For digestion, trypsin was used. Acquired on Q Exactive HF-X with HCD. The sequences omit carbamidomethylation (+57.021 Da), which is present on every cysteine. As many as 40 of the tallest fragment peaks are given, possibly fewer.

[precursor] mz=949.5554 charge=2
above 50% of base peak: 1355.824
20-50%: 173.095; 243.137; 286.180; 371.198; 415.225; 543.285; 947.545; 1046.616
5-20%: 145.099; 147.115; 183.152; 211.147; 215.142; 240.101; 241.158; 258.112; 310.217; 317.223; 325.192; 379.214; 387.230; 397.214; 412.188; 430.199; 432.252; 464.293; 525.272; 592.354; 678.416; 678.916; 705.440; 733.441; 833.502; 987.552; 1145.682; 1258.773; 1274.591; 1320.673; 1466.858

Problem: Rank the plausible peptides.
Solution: {"TAIEQPLVVNQLQFGLK": 0.99}

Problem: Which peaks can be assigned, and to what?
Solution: y12 = 1355.82 | b2 = 173.10 | b3 = 286.18 | y9 = 1046.62 | b4 = 415.23 | internal IE = 243.14 | y8 = 947.55 | internal IEQ = 371.20 | b5 = 543.29 | internal EQ = 258.11 | y10 = 1145.68 | y4 = 464.29 | y12^2 M+1 = 678.92 | y12^2 = 678.42 | internal PL = 211.15 | internal EQ-H2O = 240.10 | b5-H2O = 525.27 | y3 = 317.22 | b4-H2O = 397.21 | internal PLV = 310.22 | y5 = 592.35 | internal PL-CO = 183.15 | y6 = 705.44 | a2 = 145.10 | y7 = 833.50 | a4 = 387.23 | internal IE-CO = 215.14 | y11 = 1258.77 | y1 = 147.12 | y13-NH3 = 1466.86

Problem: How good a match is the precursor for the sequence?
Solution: The error is +15.2 ppm, given a calculated m/z of 949.5409.

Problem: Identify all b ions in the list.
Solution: b2, b3, b4 and b5.

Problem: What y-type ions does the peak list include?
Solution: y1, y3, y4, y5, y6, y7, y8, y9, y10, y11 and y12.

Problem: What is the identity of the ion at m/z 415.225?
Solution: The peak at m/z 415.225 is assigned to b4, which represents the first 4 residues (TAIE), charge 1+.